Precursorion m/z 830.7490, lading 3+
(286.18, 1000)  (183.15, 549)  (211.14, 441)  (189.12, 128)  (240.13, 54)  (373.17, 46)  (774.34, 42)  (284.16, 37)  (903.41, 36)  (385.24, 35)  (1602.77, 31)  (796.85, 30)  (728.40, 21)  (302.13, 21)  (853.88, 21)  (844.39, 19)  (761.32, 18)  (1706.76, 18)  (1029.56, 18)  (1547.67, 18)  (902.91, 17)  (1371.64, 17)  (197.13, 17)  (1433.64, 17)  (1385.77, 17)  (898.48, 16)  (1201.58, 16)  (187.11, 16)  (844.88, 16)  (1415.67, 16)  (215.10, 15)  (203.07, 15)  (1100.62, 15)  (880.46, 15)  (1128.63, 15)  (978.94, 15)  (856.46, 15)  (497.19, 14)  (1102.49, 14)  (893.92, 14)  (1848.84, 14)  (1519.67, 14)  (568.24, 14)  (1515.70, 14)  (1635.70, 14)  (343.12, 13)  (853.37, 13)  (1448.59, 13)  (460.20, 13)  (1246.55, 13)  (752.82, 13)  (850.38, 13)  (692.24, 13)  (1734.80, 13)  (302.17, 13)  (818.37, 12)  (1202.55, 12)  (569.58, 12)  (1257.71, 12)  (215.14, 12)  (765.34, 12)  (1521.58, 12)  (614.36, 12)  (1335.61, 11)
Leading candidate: ASVDSGSSEEQGGSSRALVSTLVPLG (0.90)
Formula: C102H172N30O42
Calculated monoisotopic mass: 2489.2245 Da
Mass error: +0.3 ppm
Backbone bonds with an ion: 9 of 25
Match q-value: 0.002
Peak identities:
(286.18, 1000)[y3]  (183.15, 549)[int(PL-CO)]  (211.14, 441)[int(PL)]  (189.12, 128)[y2]  (240.13, 54)[b3-H2O]  (373.17, 46)[b4]  (774.34, 42)[?]  (284.16, 37)[int(STL-H2O)]  (903.41, 36)[b19^2 M+1]  (385.24, 35)[y4]  (1602.77, 31)[?]  (796.85, 30)[b17^2]  (728.40, 21)[?]  (302.13, 21)[int(SVD)]  (853.88, 21)[b18^2 M+1]  (844.39, 19)[b18-H2O^2]  (761.32, 18)[b16^2]  (1706.76, 18)[?]  (1029.56, 18)[?]  (1547.67, 18)[?]  (902.91, 17)[b19^2]  (1371.64, 17)[?]  (197.13, 17)[int(VP)]  (1433.64, 17)[?]  (1385.77, 17)[?]  (898.48, 16)[?]  (1201.58, 16)[y25-NH3^2]  (187.11, 16)[int(SV)]  (844.88, 16)[b18-NH3^2]  (1415.67, 16)[?]  (215.10, 15)[int(VD)]  (203.07, 15)[int(DS)]  (1100.62, 15)[?]  (880.46, 15)[?]  (1128.63, 15)[?]  (978.94, 15)[?]  (856.46, 15)[?]  (497.19, 14)[?]  (1102.49, 14)[?]  (893.92, 14)[b19-H2O^2]  (1848.84, 14)[?]  (1519.67, 14)[?]  (568.24, 14)[?]  (1515.70, 14)[?]  (1635.70, 14)[?]  (343.12, 13)[?]  (853.37, 13)[b18^2]  (1448.59, 13)[?]  (460.20, 13)[b5]  (1246.55, 13)[?]  (752.82, 13)[b16-NH3^2]  (850.38, 13)[?]  (692.24, 13)[?]  (1734.80, 13)[?]  (302.17, 13)[int(STL)]  (818.37, 12)[?]  (1202.55, 12)[?]  (569.58, 12)[?]  (1257.71, 12)[?]  (215.14, 12)[int(TL)]  (765.34, 12)[?]  (1521.58, 12)[?]  (614.36, 12)[?]  (1335.61, 11)[?]

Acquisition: Sample conditions: organism: human gut metagenome; material: feces. Proteins were digested with trypsin. For these measurements the instrument was Q Exactive HF.